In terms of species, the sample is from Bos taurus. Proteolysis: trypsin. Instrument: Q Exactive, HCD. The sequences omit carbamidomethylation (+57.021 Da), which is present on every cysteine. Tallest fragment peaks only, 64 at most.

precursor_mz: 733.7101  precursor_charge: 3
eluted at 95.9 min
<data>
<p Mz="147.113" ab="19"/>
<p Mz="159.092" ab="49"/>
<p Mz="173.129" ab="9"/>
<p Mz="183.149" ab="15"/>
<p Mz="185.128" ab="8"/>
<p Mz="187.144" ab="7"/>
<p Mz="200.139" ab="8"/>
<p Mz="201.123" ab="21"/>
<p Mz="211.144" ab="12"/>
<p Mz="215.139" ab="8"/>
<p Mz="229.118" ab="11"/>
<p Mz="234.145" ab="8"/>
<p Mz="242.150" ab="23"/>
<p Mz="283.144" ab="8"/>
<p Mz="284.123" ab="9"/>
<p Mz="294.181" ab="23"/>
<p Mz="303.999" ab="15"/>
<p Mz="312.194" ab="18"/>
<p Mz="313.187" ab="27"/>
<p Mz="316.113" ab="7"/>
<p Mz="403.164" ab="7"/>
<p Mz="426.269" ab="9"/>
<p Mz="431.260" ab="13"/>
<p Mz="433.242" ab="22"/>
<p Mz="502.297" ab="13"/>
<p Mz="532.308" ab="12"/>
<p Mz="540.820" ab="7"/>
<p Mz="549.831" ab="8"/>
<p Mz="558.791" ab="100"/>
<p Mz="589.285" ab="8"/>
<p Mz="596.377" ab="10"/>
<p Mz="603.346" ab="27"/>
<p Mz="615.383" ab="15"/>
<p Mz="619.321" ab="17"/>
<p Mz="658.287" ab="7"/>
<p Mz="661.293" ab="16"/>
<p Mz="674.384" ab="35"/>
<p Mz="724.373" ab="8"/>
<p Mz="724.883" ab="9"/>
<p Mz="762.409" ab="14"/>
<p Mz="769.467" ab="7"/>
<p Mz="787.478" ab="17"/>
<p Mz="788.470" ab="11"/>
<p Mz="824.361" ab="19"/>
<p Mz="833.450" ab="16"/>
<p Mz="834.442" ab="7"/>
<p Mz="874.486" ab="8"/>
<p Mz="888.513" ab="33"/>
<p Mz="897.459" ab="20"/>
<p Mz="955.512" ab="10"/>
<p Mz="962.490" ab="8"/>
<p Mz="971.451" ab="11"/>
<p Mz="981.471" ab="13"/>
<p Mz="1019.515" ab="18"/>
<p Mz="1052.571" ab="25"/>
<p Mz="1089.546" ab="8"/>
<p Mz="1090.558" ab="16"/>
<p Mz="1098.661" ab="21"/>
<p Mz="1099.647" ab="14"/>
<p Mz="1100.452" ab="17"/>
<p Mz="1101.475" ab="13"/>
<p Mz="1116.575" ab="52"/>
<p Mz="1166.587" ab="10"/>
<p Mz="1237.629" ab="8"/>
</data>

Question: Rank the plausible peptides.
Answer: IQALGLGEDWPGEAM(+15.99)LAGGGLK (high, 99%)

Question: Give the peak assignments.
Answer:
147.113  y1
159.092  imm W
242.150  b2
284.123  internal PGE
313.187  b3
426.269  b4
431.260  y5
502.297  y6
558.791  y12++
596.377  b6
615.383  y7
762.409  y8
833.450  y9
897.459  b9
962.490  y10
1019.515  y11
1052.571  y12-CH4SO
1116.575  y12
1237.629  b12

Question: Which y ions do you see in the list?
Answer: y1, y5, y6, y7, y8, y9, y10, y11 and y12.

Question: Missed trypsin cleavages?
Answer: No missed sites.

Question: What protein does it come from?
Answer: Procollagen-lysine,2-oxoglutarate 5-dioxygenase 1 (PLOD1, O77588), residues 55 to 76.